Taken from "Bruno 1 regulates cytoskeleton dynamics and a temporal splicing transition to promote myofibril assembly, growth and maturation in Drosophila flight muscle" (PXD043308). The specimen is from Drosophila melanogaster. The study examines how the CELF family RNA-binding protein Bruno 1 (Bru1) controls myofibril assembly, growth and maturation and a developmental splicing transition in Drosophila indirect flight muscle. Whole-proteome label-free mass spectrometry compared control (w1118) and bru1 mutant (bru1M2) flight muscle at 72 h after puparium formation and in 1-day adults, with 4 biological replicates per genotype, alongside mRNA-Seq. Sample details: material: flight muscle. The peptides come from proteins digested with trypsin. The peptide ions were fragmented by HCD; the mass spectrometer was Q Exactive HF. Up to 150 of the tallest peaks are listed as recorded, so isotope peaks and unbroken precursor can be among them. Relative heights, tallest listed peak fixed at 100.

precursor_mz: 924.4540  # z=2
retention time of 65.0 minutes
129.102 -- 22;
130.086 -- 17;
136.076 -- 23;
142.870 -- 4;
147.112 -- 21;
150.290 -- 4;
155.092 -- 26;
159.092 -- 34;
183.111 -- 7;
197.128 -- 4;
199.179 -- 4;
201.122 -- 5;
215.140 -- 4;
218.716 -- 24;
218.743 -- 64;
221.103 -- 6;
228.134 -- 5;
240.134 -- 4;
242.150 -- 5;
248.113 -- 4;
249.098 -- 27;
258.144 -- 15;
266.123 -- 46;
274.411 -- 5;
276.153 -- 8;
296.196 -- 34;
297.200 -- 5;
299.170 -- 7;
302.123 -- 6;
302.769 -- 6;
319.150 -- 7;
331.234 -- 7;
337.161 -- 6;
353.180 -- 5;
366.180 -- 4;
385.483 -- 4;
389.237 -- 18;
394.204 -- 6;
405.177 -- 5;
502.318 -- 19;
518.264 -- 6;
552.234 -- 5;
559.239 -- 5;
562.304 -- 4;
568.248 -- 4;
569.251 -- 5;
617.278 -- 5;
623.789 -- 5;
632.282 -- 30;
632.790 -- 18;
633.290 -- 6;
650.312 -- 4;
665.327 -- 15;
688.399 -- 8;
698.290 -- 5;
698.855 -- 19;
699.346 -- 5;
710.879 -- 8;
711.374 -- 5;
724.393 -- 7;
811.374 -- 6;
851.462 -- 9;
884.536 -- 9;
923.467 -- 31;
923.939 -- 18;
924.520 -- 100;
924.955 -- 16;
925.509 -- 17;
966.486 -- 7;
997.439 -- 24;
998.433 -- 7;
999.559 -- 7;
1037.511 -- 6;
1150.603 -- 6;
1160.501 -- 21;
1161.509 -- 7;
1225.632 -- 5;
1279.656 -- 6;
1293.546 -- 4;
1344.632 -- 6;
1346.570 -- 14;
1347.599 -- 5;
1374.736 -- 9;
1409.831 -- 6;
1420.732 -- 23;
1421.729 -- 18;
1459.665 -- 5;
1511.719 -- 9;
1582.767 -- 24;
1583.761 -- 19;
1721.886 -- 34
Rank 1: HQATMELADYWLLEK
Assignment confidence: 0.99
Molecular formula: C84H126N20O25S | Theoretical neutral mass: 1846.8924 Da | Mass error: +0.6 ppm | Species: Drosophila melanogaster
Assigned peaks:
mz,ion
129.10,y(1)-H2O
130.09,y(1)-NH3
136.08,imm(Y)
147.11,y(1)
159.09,imm(W)
248.11,b(2)-H2O
249.10,b(2)-NH3
258.14,y(2)-H2O
266.12,b(2)
276.15,y(2)
319.15,b(3)-H2O
337.16,b(3)
389.24,y(3)
502.32,y(4)
569.25,b(5)
688.40,y(5)
698.29,b(6)
811.37,b(7)
851.46,y(6)
966.49,y(7)
997.44,b(9)
998.43,b(9) 13C
1037.51,y(8)
1150.60,y(9)
1160.50,b(10)
1161.51,b(10) 13C
1279.66,y(10)
1346.57,b(11)
1459.67,b(12)
1511.72,y(12)
1582.77,y(13)
1583.76,y(13) 13C